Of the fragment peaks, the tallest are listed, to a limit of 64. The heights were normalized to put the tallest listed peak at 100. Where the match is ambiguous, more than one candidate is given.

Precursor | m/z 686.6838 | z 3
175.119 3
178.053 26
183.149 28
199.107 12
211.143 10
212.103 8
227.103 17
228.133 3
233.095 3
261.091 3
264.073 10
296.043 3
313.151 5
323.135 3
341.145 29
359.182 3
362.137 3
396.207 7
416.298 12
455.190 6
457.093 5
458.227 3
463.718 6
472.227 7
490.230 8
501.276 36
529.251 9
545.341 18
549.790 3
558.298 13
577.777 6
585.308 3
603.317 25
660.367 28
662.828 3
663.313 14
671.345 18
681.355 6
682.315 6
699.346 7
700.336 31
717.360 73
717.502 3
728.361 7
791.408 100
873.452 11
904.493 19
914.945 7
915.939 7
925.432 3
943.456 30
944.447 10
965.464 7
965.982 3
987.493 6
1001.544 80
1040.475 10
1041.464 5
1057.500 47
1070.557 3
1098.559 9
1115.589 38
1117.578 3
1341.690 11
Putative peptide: KTMEINPENPIMDELRK
How sure: 0.99
Formula: C87H148N24O29S2; Monoisotopic mass: 2057.0285 Da; Precursor error: +0.5 ppm; Bonds covered: 11 of 16
Peak identities:
- 791.408: y6
- 1001.544: y8
- 717.360: b6
- 1057.500: b9
- 1115.589: y9
- 501.276: y8^2+
- 700.336: b6-NH3
- 943.456: b8
- 341.145: int(NPE)
- 660.367: y5
- 183.149: int(PI-CO)
- 603.317: b5
- 904.493: y7
- 671.345: y11^2+
- 545.341: y4
- 227.103: int(PE)
- 558.298: y9^2+
- 416.298: y3
- 199.107: int(PE-CO)
- 1341.690: y11
- 1040.475: b9-NH3
- 211.143: int(PI)
- 529.251: b9^2+
- 1098.559: y9-NH3
- 490.230: b4
- 212.103: int(NP)
- 914.945: y15^2+
- 699.346: b6-H2O
- 728.361: y12^2+
- 472.227: b8^2+
- 396.207: y6^2+
- 577.777: b10^2+
- 455.190: int(NPEN)
- 463.718: b8-NH3^2+
- 228.133: int(IN)
- 362.137: int(TME)
- 585.308: b5-H2O
- 359.182: b6^2+
- 261.091: int(ME)
- 323.135: int(NPE-H2O)
- 233.095: int(TM)
- 662.828: y11-NH3^2+

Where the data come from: Enzyme: trypsin. Run on Q Exactive HF.